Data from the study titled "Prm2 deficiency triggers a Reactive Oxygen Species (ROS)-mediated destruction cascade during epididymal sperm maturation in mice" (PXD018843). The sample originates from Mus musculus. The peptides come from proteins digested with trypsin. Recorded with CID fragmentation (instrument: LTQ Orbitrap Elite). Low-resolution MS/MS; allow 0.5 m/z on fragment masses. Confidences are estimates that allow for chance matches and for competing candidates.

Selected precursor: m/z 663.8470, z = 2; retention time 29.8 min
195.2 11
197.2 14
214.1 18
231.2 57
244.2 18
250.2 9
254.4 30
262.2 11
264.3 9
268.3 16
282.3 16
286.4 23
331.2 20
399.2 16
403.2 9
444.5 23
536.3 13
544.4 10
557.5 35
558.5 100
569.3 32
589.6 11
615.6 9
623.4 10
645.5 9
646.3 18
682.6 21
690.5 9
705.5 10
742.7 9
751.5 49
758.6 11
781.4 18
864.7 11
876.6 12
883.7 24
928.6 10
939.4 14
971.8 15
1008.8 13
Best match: SVVLM[Oxidation]SHLGRPD
How sure: very strong, 99%
Mods: oxidation on M5
Elemental formula: C56H95N17O18S
Calculated mass: 1325.6762 Da
Intensity explained: 30%
Bonds covered: 6 of 11
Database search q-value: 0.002
Measured neutral mass: 1325.679 Da
Cleavage: one end was not made by the enzyme
Peak identities: 231.2 is y2 | 268.3 is b3-H2O | 286.4 is b3 | 399.2 is b4 | 444.5 is y4 | 557.5 is y5 | 615.6 is b6-H2O | 781.4 is y7 | 883.7 is b8 | 928.6 is y8